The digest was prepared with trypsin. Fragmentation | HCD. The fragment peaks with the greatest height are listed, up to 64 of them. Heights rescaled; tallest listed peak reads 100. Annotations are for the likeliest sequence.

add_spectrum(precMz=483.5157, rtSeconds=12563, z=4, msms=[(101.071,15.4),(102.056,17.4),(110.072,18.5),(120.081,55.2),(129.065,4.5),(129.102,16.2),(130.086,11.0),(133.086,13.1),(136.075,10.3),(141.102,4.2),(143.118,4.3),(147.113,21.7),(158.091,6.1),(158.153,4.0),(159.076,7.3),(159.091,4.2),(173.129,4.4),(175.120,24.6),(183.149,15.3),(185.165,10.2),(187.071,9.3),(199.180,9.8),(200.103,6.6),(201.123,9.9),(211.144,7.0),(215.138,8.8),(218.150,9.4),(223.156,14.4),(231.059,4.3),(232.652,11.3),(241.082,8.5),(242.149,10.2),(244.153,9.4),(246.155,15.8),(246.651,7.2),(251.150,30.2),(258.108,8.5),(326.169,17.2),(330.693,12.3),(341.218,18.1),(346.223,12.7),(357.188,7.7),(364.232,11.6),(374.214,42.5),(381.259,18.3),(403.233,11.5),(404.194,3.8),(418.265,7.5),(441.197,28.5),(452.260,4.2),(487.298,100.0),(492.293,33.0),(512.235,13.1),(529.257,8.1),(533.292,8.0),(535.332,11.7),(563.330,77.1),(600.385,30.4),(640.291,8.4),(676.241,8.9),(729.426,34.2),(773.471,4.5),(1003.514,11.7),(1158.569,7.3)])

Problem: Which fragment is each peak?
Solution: imm Q (101.07), imm E (102.06), imm H (110.07), y1-NH3 (158.09), int DA-CO (159.08), y1 (175.12), int PL-CO (183.15), int DA (187.07), int QA (200.10), int PL (211.14), a2 (223.16), int DD (231.06), int LQ (242.15), y4(2+) (244.15), y2 (246.16), b4(2+) (246.65), b2 (251.15), int QE (258.11), int PLD (326.17), b6(2+) (330.69), b3-H2O (346.22), y3-NH3 (357.19), b3 (364.23), y3 (374.21), int PLDD (441.20), y4 (487.30), b4 (492.29), int PLDDA (512.24), a5 (535.33), b5 (563.33), y5 (600.39), int PLDDAQ (640.29), y6 (729.43), b7 (773.47), b9 (1003.51), y10 (1158.57)

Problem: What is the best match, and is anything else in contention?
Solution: HLLQAPLDDAQEILQAR - high, 99%